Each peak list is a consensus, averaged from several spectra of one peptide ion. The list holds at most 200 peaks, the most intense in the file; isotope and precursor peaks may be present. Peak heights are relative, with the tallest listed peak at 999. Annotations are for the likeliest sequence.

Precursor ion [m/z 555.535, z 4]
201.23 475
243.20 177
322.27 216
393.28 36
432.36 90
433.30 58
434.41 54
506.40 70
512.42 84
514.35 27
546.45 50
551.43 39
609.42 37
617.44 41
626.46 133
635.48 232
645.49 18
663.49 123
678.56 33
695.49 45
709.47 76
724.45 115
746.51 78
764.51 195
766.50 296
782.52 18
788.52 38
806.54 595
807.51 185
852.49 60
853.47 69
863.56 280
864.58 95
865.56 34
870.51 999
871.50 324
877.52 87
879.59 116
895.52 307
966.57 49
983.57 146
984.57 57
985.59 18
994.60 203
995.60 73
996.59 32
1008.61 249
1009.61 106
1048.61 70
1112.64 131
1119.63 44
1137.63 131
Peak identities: 201.23: a2, 432.36: b8^2, 512.42: y4, 609.42: y5-NH3, 626.46: y5, 635.48: a6, 645.49: b6-H2O, 663.49: b6, 788.52: b14-H2O^2, 852.49: y7-H2O, 853.47: y7-NH3, 863.56: b8, 864.58: b8 iso1, 870.51: y7, 871.50: y7 iso1, 966.57: y8-NH3, 983.57: y8, 984.57: y8 iso1, 994.60: b9, 995.60: b9 iso1, 1112.64: y9
Match: VEIAHIAEMIELPM[Oxidation]NHVEK (prob. 98%)
PTMs: oxidation on M14 | Monoisotopic mass: 2218.1126 Da | Explained intensity: 51% | Residues the ladder does not order: V1-I6, A7-E8, P13-M14, H16-K19

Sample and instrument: The sample derives from Zea mays. Fragmentation method: HCD. MS2 resolution: low (0.5 m/z tolerance).